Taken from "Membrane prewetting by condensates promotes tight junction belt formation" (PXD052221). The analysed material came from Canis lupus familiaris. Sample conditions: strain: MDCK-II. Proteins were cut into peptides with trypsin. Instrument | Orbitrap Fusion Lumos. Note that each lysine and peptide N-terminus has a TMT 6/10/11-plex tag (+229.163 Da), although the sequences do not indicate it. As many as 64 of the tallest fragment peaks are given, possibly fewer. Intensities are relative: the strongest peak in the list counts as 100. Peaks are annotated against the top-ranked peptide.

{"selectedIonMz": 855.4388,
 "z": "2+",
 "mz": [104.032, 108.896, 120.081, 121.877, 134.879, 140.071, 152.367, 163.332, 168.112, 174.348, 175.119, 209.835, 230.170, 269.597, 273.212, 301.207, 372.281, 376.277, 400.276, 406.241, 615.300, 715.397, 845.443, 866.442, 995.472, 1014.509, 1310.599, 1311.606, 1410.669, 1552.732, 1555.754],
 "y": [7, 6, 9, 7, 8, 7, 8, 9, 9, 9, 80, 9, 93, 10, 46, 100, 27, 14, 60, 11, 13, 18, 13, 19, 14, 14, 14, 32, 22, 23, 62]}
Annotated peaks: 175.12 is y1, 866.44 is y7, 995.47 is y8, 1310.60 is y10, 301.21 is b1, 400.28 is b2, 715.40 is b4, 1014.51 is b7-H2O, 273.21 is a1, 372.28 is a2, 120.08 is immonium F, 230.17 is whole tag
Suggested sequence: AVWEETSFQLDR (90%)
Matched intensity: 64% | Taxon: Canis lupus